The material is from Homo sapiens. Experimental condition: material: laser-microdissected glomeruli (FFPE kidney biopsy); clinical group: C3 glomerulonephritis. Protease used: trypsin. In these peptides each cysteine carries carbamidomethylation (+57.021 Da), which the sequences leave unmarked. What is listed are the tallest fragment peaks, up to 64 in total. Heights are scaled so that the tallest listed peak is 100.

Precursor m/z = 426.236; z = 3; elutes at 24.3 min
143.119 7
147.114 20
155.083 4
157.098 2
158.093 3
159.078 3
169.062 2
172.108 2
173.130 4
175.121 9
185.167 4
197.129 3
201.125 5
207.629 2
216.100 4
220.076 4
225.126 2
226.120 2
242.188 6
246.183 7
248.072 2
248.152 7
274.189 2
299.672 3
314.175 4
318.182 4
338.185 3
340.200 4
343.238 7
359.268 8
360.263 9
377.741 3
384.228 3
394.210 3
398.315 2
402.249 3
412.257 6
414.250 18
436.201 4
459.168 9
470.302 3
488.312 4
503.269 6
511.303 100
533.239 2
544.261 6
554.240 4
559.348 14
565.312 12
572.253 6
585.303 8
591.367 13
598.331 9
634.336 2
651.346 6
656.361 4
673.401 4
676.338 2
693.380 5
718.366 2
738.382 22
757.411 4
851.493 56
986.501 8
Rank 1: K[Methyl]VTCTNAELVK
Conf.: strong
Elemental formula: C54H97N15O18S; Bonds covered: 9 of 10; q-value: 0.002; Source protein: Complement C5 (C5, P01031); Position in protein: 1603-1613; Precursor neutral mass: 1275.686 Da
Labelled peaks:
143.119 7 n/a
147.114 20 y1
155.083 4 n/a
157.098 2 n/a
158.093 3 n/a
159.078 3 n/a
169.062 2 n/a
172.108 2 n/a
173.130 4 n/a
175.121 9 n/a
185.167 4 n/a
197.129 3 n/a
201.125 5 n/a
207.629 2 n/a
216.100 4 n/a
220.076 4 n/a
225.126 2 n/a
226.120 2 n/a
242.188 6 b2
246.183 7 y2
248.072 2 n/a
248.152 7 n/a
274.189 2 n/a
299.672 3 n/a
314.175 4 n/a
318.182 4 n/a
338.185 3 n/a
340.200 4 n/a
343.238 7 b3
359.268 8 y3
360.263 9 n/a
377.741 3 n/a
384.228 3 n/a
394.210 3 n/a
398.315 2 n/a
402.249 3 n/a
412.257 6 n/a
414.250 18 n/a
436.201 4 n/a
459.168 9 n/a
470.302 3 y4-H2O
488.312 4 y4
503.269 6 b4
511.303 100 n/a
533.239 2 n/a
544.261 6 n/a
554.240 4 n/a
559.348 14 y5
565.312 12 n/a
572.253 6 n/a
585.303 8 n/a
591.367 13 n/a
598.331 9 n/a
634.336 2 n/a
651.346 6 n/a
656.361 4 y6-NH3
673.401 4 y6
676.338 2 n/a
693.380 5 n/a
718.366 2 b6
738.382 22 n/a
757.411 4 y7-NH3
851.493 56 n/a
986.501 8 n/a